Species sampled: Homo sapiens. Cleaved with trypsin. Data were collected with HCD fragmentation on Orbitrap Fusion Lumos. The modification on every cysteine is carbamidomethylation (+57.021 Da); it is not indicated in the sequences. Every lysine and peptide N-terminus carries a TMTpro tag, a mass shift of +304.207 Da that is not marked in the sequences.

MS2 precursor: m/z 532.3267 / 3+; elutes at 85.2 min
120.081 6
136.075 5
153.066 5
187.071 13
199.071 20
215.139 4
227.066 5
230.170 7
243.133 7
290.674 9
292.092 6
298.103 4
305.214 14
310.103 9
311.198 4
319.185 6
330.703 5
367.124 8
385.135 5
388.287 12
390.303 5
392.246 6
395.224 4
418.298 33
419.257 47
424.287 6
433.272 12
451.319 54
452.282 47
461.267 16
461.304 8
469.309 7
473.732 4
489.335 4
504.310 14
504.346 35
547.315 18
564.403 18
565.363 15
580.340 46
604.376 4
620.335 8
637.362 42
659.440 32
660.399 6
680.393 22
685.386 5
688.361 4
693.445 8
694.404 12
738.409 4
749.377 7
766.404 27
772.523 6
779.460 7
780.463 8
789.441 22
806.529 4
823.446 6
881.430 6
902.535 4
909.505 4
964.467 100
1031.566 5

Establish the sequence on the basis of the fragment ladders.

A precursor at m/z 532.3267 with charge 3+ means a neutral mass of 1593.958 Da.

y series read C-terminus first; origin at water plus a proton (19.018):
y1 451.319: +432.301 = K(+304.21)
y2 564.403: +113.084 = L/I
y3 693.445: +129.042 = E
y4 806.529: +113.084 = L/I
From the end of the y ladder to the whole peptide (MH+): 788.44 = residues left unassigned

b-ion series, N-terminus onward, starting at 1.007 (a proton):
b1 419.257: +418.250 = N with the terminal +304.21
b2 547.315: +128.058 = Q
b3 660.399: +113.084 = L/I
b4 789.441: +129.042 = E
b6 1031.566: +242.125 = a gap that could be E + L/I
Subtracting water and the last b ion from MH+: 545.39 = a gap that could be K(+304.21) + L/I

The peptide in the match is NQLELELK, at 1593.959 Da by calculation. These steps cannot tell L from I.

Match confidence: 99%
Ion assignments:
451.32 y1
564.40 y2
693.45 y3
806.53 y4
419.26 b1
547.32 b2
660.40 b3
789.44 b4
1031.57 b6
305.21 cleaved tag